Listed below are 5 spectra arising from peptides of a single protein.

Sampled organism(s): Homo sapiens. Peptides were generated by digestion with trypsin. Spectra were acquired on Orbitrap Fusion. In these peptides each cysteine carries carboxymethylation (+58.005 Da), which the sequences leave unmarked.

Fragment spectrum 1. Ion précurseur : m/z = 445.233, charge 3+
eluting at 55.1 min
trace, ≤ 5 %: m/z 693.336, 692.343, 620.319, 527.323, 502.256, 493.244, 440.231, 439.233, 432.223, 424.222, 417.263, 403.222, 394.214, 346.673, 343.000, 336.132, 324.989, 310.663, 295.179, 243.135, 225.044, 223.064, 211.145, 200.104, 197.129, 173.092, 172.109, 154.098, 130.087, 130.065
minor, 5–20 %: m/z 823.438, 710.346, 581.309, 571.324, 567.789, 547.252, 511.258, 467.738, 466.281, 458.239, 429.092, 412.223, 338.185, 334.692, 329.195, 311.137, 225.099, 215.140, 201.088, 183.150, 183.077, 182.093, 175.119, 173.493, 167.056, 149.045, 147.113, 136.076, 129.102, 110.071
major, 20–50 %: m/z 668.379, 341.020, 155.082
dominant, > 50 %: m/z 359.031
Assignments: y(1) +R at 175.119, y(3) +PG at 329.195, y(4) +E at 458.239, y(5) +L at 571.324, y(6) +P at 668.379, y(6)++ at 334.692, y(7)++ +H at 403.222, y(9)++ +ES at 511.258, b(2) +QA at 200.104, y(4)-H2O at 440.231, y(7)-H2O++ at 394.214, y(9)-H2O++ at 502.256, b(2)-H2O at 182.093, b(2)-NH3 at 183.077, b(3)-H2O at 295.179, b(4)-H2O at 424.222, a(2) at 172.109, precursor-H2O+++ at 439.233, imm(H) at 110.071
Putative peptide: QALESHPLEPGR, 0.99

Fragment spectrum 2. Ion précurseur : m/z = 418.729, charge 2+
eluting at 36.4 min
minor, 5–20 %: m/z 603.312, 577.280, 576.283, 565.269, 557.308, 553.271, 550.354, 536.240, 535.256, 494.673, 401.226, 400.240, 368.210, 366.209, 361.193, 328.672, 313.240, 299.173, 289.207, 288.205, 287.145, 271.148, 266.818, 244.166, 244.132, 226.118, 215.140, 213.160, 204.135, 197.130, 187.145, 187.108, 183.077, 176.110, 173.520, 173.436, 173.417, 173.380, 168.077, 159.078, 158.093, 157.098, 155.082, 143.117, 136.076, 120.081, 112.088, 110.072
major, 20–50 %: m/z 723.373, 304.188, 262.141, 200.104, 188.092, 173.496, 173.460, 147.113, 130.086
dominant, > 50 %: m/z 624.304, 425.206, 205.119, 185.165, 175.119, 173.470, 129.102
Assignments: y(1) +K at 147.113, y(2) +D at 262.141, y(3) +Y at 425.206, y(4) +Q at 553.271, y(5) +A at 624.304, y(6) +V at 723.373, b(2) +IV at 213.160, y(1)-H2O at 129.102, y(1)-NH3 at 130.086, y(2)-H2O at 244.132, y(4)-H2O at 535.256, y(4)-NH3 at 536.240, b(5)-H2O at 557.308, a(2) at 185.165, internal VAQ at 299.173, imm(Y) at 136.076
Putative peptide: IVAQYDK, 0.99

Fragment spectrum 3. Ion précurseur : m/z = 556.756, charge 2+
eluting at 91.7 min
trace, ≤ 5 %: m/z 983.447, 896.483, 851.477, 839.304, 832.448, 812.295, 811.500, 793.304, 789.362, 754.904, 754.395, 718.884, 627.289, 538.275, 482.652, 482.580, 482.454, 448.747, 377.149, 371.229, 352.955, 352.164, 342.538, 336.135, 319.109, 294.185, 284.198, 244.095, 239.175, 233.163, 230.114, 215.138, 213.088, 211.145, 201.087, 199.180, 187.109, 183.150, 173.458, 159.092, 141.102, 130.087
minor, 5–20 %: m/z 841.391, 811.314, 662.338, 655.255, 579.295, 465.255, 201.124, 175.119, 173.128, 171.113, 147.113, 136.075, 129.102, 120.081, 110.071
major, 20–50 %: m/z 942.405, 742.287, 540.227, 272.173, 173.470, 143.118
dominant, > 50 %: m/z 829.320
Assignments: y(1) +R at 175.119, y(2) +C at 336.135, y(4) +GF at 540.227, y(5) +D at 655.255, y(6) +S at 742.287, y(7) +S at 829.320, y(8) +I at 942.405, b(2) +GL at 171.113, b(3) +I at 284.198, b(4) +S at 371.229, y(2)-NH3 at 319.109, y(7)-H2O at 811.314, y(7)-NH3 at 812.295, a(2) at 143.118, internal IS-CO at 173.128, internal IS at 201.124, imm(F) at 120.081
Putative peptide: GLISSDGFCR, 0.99

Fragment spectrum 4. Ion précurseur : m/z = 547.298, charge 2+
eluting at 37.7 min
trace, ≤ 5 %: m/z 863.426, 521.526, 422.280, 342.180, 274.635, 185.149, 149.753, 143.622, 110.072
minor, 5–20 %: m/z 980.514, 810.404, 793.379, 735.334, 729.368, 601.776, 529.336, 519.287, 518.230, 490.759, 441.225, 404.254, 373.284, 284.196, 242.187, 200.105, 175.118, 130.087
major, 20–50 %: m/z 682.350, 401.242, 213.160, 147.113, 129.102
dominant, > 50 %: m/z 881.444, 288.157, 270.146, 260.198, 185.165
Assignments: y(1) +K at 147.113, y(3) +KE at 404.254, y(4) +D at 519.287, y(5) +Y at 682.350, y(6) +Q at 810.404, y(7) +A at 881.444, y(7)++ at 441.225, y(8) +V at 980.514, y(8)++ at 490.759, b(2) +IV at 213.160, b(3) +A at 284.196, y(1)-H2O at 129.102, y(1)-NH3 at 130.087, y(6)-NH3 at 793.379, y(7)-H2O at 863.426, a(2) at 185.165, internal AQ at 200.105
Putative peptide: IVAQYDKEK, 0.99

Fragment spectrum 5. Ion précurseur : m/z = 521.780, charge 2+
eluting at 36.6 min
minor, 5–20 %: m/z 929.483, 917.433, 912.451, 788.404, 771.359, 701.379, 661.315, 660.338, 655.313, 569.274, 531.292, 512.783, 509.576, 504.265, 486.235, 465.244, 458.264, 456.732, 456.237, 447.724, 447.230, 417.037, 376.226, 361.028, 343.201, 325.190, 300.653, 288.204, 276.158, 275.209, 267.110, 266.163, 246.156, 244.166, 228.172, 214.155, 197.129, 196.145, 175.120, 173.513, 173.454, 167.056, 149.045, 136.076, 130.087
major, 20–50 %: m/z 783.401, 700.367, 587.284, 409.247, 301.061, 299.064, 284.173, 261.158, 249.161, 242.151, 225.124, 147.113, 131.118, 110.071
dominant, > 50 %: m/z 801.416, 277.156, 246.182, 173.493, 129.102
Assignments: y(1) +K at 147.113, y(2) +H at 284.173, y(4) +SD at 486.235, y(5) +T at 587.284, y(6) +L at 700.367, y(7) +T at 801.416, y(8) +Q at 929.483, y(8)++ at 465.244, b(2) +IQ at 242.151, b(3) +T at 343.201, y(1)-H2O at 129.102, y(1)-NH3 at 130.087, y(2)-H2O at 266.163, y(5)-H2O at 569.274, y(7)-H2O at 783.401, y(8)-NH3 at 912.451, y(8)-H2O++ at 456.237, y(8)-NH3++ at 456.732, b(2)-NH3 at 225.124, b(3)-H2O at 325.190, a(2) at 214.155, precursor-H2O++ at 512.783, imm(H) at 110.071
Putative peptide: IQTLTSDHK, 0.99

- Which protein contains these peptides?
  1-phosphatidylinositol 4,5-bisphosphate phosphodiesterase beta-4 (PLCB4, Q15147).

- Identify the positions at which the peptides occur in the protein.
  GLISSDGFCR (285-294), QALESHPLEPGR (435-446), IVAQYDK (964-970), IVAQYDKEK (964-972), IQTLTSDHK (1002-1010).

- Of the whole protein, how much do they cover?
  That is 40 of 1175 residues, so 3%.